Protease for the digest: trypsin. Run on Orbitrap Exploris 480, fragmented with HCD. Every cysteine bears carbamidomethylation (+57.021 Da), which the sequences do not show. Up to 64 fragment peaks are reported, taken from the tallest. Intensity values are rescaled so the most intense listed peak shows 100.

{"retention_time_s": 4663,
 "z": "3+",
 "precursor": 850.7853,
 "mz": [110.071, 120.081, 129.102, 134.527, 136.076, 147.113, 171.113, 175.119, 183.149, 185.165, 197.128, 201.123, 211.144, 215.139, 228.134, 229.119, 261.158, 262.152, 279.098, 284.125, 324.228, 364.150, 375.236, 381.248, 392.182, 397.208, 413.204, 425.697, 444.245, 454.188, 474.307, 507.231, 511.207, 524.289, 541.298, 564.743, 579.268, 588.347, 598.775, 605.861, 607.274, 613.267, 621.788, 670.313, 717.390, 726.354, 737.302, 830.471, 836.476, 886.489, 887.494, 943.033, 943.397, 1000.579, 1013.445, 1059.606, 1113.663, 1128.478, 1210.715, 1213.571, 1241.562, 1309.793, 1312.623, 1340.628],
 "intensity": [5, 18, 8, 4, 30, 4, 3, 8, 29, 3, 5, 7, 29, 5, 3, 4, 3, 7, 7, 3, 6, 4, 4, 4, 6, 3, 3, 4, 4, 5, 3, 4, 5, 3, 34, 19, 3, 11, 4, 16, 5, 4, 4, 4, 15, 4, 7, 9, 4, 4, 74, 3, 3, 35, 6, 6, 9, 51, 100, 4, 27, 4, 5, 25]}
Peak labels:
110.071	immonium H
136.076	immonium Y
171.113	internal LG
175.119	y1
183.149	internal PL-CO
197.128	internal VP
201.123	internal LS
211.144	internal PL
229.119	internal DI
262.152	y2
279.098	internal YD
284.125	internal GPE
324.228	internal PLL
375.236	y3
381.248	internal PLLG
392.182	internal LYD
397.208	internal GPEL
425.697	b8^2
454.188	b4
474.307	y4
507.231	b9^2
511.207	b5
564.743	b10^2
588.347	y5
605.861	y11^2
717.390	y6
737.302	b7
830.471	y7
887.494	y8
1000.579	y9
1013.445	b9
1113.663	y10
1128.478	b10
1210.715	y11
1213.571	a11
1241.562	b11
1309.793	y12
1340.628	b12
Putative peptide: GQMHGPELYDIVPLLGLENVLSR (confident)
Elemental formula: C114H184N30O34S
Monoisotopic mass: 2549.3312 Da
Error: +1.1 ppm
Explained intensity: 80%
Cleavages seen: 18 of 22
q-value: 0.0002
Specificity: one end was not made by the enzyme
Stretches of unproven order: G1-H4, P6-E7